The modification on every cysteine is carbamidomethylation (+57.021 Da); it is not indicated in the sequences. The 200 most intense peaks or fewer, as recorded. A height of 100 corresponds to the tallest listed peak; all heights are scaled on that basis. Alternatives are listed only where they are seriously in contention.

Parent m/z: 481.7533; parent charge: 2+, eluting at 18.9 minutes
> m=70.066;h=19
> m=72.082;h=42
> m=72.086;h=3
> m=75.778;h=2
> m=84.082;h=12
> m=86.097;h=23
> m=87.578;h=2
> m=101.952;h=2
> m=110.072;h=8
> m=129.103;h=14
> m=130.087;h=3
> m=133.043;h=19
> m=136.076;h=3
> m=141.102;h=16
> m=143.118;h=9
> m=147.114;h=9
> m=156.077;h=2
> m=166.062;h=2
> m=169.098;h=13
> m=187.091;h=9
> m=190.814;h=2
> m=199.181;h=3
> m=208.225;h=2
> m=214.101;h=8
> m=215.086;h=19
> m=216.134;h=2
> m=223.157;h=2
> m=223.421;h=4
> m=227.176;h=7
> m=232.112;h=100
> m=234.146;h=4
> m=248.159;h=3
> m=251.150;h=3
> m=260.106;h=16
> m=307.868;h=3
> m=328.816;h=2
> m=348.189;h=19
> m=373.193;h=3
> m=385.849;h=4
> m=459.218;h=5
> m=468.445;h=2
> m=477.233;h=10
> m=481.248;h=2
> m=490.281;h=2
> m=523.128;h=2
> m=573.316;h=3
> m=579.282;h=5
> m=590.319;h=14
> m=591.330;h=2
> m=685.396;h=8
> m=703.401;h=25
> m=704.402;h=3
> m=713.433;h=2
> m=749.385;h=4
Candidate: CVLLENSK - 0.99
Modified residues: only the fixed ones; Elemental formula: C40H71N11O14S; Calculated mass: 961.4903 Da; Precursor error: +1.8 ppm; Share of listed intensity explained: 67%; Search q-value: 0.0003; Measured neutral mass: 961.492 Da; Order taken from the database: C1-V2
Explained peaks: 72.082 V immonium, 84.082 K-NH3 immonium, 86.097 L/I immonium, 129.103 y1-H2O, 130.087 y1-NH3, 133.043 a1, 147.114 y1, 199.181 int LL-CO, 216.134 y2-H2O, 227.176 int LL, 232.112 a2, 234.146 y2, 260.106 b2, 348.189 y3, 373.193 b3, 459.218 y4-H2O, 477.233 y4, 590.319 y5, 685.396 y6-H2O, 703.401 y6, 704.402 y6 M+1

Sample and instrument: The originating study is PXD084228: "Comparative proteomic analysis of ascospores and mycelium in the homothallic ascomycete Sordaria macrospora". Sample source (organism): Sordaria macrospora. Sample details: genotype: wild type; medium: SWG medium. The proteins had been digested by trypsin. Acquired on Q Exactive HF with HCD.